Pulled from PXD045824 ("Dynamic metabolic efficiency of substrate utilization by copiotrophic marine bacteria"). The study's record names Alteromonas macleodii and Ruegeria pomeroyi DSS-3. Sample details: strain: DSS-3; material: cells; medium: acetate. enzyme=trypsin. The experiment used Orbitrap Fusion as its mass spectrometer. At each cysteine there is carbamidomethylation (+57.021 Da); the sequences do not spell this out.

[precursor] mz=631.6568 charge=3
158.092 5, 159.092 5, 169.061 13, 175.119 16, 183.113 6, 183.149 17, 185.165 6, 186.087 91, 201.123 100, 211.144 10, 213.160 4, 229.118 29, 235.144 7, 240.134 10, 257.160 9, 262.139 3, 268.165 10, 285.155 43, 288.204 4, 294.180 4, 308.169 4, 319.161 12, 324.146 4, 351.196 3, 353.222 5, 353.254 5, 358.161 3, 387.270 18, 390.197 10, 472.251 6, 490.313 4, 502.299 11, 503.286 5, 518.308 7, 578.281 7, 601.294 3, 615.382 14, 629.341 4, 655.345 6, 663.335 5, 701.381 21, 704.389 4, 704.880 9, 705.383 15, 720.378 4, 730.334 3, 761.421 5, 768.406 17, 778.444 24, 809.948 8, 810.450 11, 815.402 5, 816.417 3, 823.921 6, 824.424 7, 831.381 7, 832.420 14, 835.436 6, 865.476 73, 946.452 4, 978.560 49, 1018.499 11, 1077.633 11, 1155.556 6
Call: DLEPLGLHWMPTLAGDK
Est. probability: 0.99
Mods: none
Chemical formula: C86H133N21O25S
Bonds covered: 11 of 16
Source protein: Carbon monoxide dehydrogenase large chain (coxL-2, Q5LQT9)
Protein positions: 83-99
Protein's organism: Ruegeria pomeroyi
Observed mass: 1891.949 Da
Peak identities: imm(W) = 159.092 | a2 = 201.123 | b2 = 229.118 | y2 = 262.139 | int(PLG) = 268.165 | int(GLH) = 308.169 | y3 = 319.161 | y7++ = 351.196 | b3 = 358.161 | y4 = 390.197 | y5 = 503.286 | int(PLGLH) = 518.308 | y10++ = 578.281 | y12++ = 663.335 | y7 = 701.381 | int(PLGLHW) = 704.389 | y14++ = 768.406 | y8-NH3 = 815.402 | b15++ = 816.417 | y15-H2O++ = 823.921 | y15-H2O++ isotope = 824.424 | y8 = 832.420 | y9 = 1018.499 | y10 = 1155.556